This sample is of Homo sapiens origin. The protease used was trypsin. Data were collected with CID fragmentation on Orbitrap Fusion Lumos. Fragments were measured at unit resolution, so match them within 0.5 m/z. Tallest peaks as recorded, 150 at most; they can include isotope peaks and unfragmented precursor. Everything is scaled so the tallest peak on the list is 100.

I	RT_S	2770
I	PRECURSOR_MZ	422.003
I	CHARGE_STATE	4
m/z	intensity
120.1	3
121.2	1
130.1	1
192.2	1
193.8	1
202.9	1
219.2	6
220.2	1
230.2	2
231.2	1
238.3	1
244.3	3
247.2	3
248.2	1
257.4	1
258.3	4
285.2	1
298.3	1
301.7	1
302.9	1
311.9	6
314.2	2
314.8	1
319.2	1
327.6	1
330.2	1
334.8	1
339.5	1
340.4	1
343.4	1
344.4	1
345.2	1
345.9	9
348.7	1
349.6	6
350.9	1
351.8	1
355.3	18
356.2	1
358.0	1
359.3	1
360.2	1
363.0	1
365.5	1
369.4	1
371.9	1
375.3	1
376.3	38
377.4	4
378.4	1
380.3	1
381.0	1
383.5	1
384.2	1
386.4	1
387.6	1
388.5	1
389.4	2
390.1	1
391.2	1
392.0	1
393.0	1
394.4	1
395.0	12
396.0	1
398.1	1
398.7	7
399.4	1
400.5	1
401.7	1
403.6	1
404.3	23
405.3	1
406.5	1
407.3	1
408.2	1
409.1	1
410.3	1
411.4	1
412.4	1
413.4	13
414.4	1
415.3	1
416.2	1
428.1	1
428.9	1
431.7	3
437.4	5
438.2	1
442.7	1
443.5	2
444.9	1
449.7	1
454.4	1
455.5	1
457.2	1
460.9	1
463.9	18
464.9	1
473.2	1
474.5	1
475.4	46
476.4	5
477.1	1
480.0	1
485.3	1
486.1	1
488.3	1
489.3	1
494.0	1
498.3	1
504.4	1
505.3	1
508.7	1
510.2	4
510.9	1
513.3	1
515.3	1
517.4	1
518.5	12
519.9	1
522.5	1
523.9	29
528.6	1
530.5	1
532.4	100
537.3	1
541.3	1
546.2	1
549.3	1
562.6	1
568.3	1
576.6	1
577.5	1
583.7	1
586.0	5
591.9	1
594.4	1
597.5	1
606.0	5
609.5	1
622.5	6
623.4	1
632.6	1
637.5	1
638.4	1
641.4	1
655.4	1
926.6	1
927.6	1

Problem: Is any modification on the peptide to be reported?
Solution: Yes, it is modified: a TMT 6/10/11-plex tag on the N-terminus and a TMT 6/10/11-plex tag on K10.

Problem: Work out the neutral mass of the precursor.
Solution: Neutral mass: 1683.983 Da; formula: (m/z − 1.00728) × 4.

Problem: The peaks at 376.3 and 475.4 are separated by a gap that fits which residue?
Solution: The step is 99.1; valine (V) has residue mass 99.1 and matches it.

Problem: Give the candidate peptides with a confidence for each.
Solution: (tmt)-REPSINHFVK(tmt)
Chance of being right: 0.99

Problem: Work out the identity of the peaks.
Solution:
ion	m/z
imm(F)	120.1
b2++	258.3
y3++	311.9
b7+++	355.3
y1	376.3
y1 iso1	377.4
b8+++	404.3
b6++	463.9
y2	475.4
y2 iso1	476.4
b7++	532.4
y8++	586.0
b8++	606.0
y3	622.5
y3 iso1	623.4

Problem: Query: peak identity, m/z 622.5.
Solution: m/z 622.5 is y3: the last 3 residues (FVK), charge 1+.